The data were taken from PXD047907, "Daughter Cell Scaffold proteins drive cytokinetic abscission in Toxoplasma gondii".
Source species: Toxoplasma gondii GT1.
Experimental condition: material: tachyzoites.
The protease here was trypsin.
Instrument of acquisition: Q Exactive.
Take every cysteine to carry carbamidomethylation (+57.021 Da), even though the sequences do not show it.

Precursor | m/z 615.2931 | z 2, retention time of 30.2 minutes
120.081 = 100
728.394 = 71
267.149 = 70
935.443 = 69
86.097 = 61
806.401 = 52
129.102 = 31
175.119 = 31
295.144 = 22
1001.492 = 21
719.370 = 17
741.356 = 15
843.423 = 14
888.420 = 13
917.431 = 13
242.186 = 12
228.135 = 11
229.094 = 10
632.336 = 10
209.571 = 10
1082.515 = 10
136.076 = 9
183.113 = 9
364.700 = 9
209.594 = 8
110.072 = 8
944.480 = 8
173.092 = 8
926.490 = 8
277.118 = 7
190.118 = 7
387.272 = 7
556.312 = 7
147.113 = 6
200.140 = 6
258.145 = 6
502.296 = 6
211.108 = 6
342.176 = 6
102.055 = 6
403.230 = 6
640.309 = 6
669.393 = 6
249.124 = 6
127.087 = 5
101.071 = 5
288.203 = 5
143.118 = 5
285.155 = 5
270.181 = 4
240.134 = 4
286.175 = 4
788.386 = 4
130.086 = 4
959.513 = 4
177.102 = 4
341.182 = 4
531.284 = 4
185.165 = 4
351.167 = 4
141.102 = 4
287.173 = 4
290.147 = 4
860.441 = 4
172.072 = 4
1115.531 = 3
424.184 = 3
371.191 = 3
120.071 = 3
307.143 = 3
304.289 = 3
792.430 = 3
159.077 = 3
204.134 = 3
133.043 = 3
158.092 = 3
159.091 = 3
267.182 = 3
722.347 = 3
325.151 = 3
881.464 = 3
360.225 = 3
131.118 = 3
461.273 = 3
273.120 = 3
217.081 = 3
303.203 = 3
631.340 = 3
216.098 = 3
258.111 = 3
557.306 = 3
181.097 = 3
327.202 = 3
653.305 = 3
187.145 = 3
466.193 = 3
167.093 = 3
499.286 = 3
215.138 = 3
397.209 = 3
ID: FFESSTQLDR
Assignment confidence: almost certain
Alternatives: n/a
Mods: none; Calculated monoisotopic mass: 1228.5724 Da; Precursor mass error: -0.6 ppm; Share of listed intensity explained: 50%; Bonds covered: 9 of 9; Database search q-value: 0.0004; From protein: Transmembrane protein (TGGT1_269690, S7V563); Taxon: Toxoplasma gondii; Measured neutral mass: 1228.572 Da
Ion assignments:
* 86.10 = L/I immonium
* 101.07 = Q immonium
* 102.06 = E immonium
* 120.08 = F immonium
* 158.09 = y1-NH3
* 175.12 = y1
* 217.08 = ES internal
* 249.12 = FE-CO internal
* 267.15 = a2
* 273.12 = y2-NH3
* 277.12 = FE internal
* 290.15 = y2
* 295.14 = b2
* 403.23 = y3
* 424.18 = b3
* 531.28 = y4
* 632.34 = y5
* 719.37 = y6
* 788.39 = y7-H2O
* 806.40 = y7
* 917.43 = y8-H2O
* 935.44 = y8
* 1082.52 = y9